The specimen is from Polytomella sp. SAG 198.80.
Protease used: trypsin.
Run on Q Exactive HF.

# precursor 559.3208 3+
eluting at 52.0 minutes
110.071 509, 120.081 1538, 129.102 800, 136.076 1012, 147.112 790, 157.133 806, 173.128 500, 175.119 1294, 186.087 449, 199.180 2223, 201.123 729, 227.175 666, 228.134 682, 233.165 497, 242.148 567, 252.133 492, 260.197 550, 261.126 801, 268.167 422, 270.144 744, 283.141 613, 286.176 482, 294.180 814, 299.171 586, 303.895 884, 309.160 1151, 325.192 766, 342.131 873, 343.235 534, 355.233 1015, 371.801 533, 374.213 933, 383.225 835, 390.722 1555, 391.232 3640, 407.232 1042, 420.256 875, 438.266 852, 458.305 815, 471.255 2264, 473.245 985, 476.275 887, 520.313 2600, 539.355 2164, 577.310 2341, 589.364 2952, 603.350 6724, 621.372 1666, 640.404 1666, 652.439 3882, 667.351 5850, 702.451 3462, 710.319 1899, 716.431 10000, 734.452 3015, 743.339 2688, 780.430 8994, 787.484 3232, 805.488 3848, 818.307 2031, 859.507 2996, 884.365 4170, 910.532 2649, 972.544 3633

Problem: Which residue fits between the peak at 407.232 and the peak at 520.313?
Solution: Between the peaks lies a gap of 113.081, matching leucine or isoleucine (L/I), for which the residue mass is 113.084.

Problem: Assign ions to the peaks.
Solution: y_1+ +K (147.112), y_2+ +L (260.197), y_3+ +M(ox) (407.232), y_4+ +L (520.313), y_5+ +M(ox) (667.351), y_6+ +L (780.430), y_6++ (390.722), b_2+ +LL (227.175), b_3+ +Q (355.233), b_6+ +TAL (640.404), y_1-H2O+ (129.102), y_3-CH4SO+ (343.235), y_5-CH4SO+ (603.350), b_4-H2O+ (438.266), a_2+ (199.180), internal-TAL-H2O (268.167), internal-TAL (286.176), internal-ALN (299.171), internal-LM(ox)L (374.213)

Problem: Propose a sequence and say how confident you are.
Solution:
1) LLQTALNAALM(ox)LM(ox)LK | 0.99

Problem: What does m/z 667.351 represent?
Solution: The peak at m/z 667.351 is y_5+: the last 5 residues (MLMLK), charge 1+.

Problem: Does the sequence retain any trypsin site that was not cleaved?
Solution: None were missed.